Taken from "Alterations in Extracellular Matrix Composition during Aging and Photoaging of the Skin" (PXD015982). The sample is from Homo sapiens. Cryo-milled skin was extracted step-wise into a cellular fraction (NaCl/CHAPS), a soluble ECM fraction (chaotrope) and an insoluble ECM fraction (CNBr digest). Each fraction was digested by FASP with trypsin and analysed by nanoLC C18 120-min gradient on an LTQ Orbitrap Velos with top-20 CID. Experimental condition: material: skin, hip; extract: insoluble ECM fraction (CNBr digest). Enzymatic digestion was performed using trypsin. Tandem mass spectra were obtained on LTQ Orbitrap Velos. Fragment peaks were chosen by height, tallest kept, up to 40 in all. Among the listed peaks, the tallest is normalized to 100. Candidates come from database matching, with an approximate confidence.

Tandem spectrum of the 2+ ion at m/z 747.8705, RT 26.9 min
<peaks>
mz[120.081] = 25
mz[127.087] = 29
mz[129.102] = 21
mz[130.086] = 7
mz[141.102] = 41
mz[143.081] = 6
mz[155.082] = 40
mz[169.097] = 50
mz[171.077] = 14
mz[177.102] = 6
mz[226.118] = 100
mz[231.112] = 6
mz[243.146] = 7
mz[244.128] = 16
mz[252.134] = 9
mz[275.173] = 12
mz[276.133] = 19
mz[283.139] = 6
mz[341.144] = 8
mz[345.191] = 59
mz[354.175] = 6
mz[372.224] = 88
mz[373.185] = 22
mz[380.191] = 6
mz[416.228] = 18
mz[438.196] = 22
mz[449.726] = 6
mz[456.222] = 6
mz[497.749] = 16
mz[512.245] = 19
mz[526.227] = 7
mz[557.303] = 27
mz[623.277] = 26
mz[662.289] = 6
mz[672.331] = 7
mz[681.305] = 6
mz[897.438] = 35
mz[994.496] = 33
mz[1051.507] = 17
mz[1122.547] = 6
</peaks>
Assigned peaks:
y3: 275.173
y4: 372.224
y6: 557.303
y7: 672.331
y10: 897.438
y11: 994.496
y11++: 497.749
y12: 1051.507
y13: 1122.547
b2: 169.097
b3: 226.118
b4: 373.185
y1-H2O: 129.102
y1-NH3: 130.086
a2: 141.102
a4: 345.191
internal-GP-CO: 127.087
internal-GP: 155.082
internal-GPP: 252.134
internal-AGF: 276.133
internal-GQP: 283.139
internal-PGAD: 341.144
internal-QPGA: 354.175
internal-PPGAD: 438.196
internal-PGADGQ: 526.227
F immonium: 120.081
Proposed peptide: PAGFAGPPGADGQPGAK
Posterior probability: 99%
Modified residues: none; Chemical formula: C66H99N19O21; Theoretical neutral mass: 1493.7263 Da; Mass error: +0.1 ppm; Intensity explained: 83%; Backbone bonds with an ion: 10 of 16; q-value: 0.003; Measured neutral mass: 1493.726 Da; Residues whose order the peaks leave open: P1-A2, P8-A10, G12-Q13, G15-K17